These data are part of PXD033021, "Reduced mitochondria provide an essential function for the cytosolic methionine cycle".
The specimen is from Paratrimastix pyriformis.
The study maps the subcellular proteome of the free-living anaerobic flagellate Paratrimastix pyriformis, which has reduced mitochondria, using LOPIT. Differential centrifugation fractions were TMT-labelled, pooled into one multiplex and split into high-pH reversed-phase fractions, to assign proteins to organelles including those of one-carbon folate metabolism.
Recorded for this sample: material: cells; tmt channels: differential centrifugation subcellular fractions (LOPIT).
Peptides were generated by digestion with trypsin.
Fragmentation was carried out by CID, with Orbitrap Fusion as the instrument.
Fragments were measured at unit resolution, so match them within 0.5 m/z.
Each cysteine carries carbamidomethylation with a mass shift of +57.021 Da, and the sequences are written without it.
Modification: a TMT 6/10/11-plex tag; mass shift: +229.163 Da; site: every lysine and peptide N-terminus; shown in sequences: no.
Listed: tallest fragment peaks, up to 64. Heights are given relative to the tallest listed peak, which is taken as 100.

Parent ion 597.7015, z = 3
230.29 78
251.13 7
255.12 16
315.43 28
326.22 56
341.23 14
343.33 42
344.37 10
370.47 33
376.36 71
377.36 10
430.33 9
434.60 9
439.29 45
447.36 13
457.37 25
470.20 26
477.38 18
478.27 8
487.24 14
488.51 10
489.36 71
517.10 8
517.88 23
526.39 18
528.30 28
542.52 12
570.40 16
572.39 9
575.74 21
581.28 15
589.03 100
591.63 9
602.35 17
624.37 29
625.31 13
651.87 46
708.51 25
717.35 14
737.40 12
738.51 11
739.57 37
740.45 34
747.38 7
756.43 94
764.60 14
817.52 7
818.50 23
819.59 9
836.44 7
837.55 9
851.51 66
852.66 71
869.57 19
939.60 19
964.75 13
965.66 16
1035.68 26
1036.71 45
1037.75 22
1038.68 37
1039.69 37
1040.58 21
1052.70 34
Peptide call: QGLPDQALHLLK
Match confidence: very strong
Monoisotopic mass: 1790.0820 Da; Backbone bonds with an ion: 6 of 11; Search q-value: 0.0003; Organism: Paratrimastix pyriformis; Precursor neutral mass: 1790.083 Da; Order taken from the database: Q1-L3, P4-D5, Q6-A7, H9-L10
Identified fragments:
230.29 78 ?
251.13 7 ?
255.12 16 ?
315.43 28 ?
326.22 56 ?
341.23 14 ?
343.33 42 ?
344.37 10 ?
370.47 33 y4²⁺
376.36 71 y1
377.36 10 y1 iso1
430.33 9 ?
434.60 9 ?
439.29 45 ?
447.36 13 ?
457.37 25 ?
470.20 26 ?
477.38 18 ?
478.27 8 ?
487.24 14 ?
488.51 10 ?
489.36 71 y2
517.10 8 ?
517.88 23 ?
526.39 18 y7²⁺
528.30 28 b3
542.52 12 ?
570.40 16 ?
572.39 9 ?
575.74 21 ?
581.28 15 ?
589.03 100 ?
591.63 9 ?
602.35 17 ?
624.37 29 ?
625.31 13 ?
651.87 46 b10²⁺
708.51 25 b11²⁺ or y11-H2O²⁺
717.35 14 ?
737.40 12 ?
738.51 11 ?
739.57 37 y4
740.45 34 ?
747.38 7 ?
756.43 94 ?
764.60 14 ?
817.52 7 ?
818.50 23 ?
819.59 9 ?
836.44 7 ?
837.55 9 ?
851.51 66 ?
852.66 71 y5
869.57 19 ?
939.60 19 b7
964.75 13 ?
965.66 16 ?
1035.68 26 ?
1036.71 45 ?
1037.75 22 ?
1038.68 37 ?
1039.69 37 ?
1040.58 21 ?
1052.70 34 b8